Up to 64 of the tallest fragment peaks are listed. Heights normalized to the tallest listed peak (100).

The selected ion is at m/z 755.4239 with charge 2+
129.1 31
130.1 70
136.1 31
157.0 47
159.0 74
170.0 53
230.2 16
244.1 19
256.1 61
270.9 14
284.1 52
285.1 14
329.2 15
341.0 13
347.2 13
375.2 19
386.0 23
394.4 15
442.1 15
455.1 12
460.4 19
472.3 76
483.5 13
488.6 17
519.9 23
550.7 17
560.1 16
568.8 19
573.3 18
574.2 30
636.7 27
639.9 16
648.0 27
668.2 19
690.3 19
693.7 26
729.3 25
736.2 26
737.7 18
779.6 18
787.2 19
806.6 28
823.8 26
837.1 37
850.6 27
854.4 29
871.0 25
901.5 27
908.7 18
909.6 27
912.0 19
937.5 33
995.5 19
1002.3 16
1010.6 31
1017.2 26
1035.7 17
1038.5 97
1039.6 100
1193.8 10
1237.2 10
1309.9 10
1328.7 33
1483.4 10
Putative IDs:
- QTSPGKGLAPTPVTR (confidence 0.98)
Chemical formula: C65H112N20O21
Share of listed intensity explained: 24%
Backbone bonds with an ion: 7 of 14
Residues the ladder does not order: Q1-T2, P4-G5, K6-G7, L8-P10, V13-R15
Identified fragments: 230.2 [b2], 375.2 [y3], 472.3 [y4], 519.9 [b11++], 573.3 [y5], 854.4 [y8], 937.5 [b10], 1038.5 [b11], 1039.6 [y10], 1193.8 [y12]

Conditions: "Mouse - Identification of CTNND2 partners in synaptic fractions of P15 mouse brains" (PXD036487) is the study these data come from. The sample was sourced from Mus musculus. Conditions of this sample: strain: Swiss; material: brain synaptic membrane fraction; time: postnatal day 15. Enzymatic digestion was performed using trypsin. Mass spectrometer Orbitrap Fusion, fragmentation HCD. The fragment scans are low resolution (about ±0.5 m/z).